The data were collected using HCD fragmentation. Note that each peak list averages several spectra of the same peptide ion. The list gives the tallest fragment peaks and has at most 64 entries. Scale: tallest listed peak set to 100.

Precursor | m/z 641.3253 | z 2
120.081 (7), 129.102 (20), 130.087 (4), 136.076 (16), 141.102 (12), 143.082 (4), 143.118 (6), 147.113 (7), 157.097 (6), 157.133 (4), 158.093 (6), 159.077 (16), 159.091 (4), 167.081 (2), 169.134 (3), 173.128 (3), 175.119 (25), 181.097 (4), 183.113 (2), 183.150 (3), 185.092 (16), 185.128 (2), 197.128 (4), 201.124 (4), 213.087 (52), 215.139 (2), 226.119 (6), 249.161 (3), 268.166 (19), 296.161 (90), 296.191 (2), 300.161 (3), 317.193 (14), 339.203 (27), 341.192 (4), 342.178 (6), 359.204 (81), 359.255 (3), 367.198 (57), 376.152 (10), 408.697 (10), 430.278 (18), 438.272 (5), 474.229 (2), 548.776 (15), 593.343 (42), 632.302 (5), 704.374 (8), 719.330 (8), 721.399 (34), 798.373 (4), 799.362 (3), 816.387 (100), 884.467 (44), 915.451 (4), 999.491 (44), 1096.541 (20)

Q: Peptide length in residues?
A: 13 amino acid residues.

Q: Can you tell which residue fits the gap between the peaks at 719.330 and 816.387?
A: The spacing comes out at 97.057. That corresponds to proline (P), residue mass 97.053.

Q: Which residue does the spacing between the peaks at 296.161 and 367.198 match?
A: Subtraction gives 71.037, which matches the residue mass of alanine (A) (71.037).

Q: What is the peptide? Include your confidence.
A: Q[-17.0265]LAAVPSSADPSR (prob. 0.99)

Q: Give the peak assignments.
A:
int AA	143.082
int PS-CO	157.097
int LA-CO	157.133
y1-NH3	158.093
int SA	159.077
int PS-H2O	167.081
y1	175.119
int PS	185.092
int LA	185.128
a2	197.128
int DP	213.087
a3	268.166
b3	296.161
a4	339.203
y3-H2O	341.192
y3-NH3	342.178
y3	359.204
b4	367.198
y8++	408.697
y4	474.229
y6	632.302
y7	719.330
y8-H2O	798.373
y8-NH3	799.362
y8	816.387
y9	915.451

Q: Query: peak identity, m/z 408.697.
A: mz=408.697; ion=y8++; description=the last 8 residues (PSSADPSR), charge 2+

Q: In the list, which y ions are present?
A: y1, y3, y4, y6, y7, y8 and y9.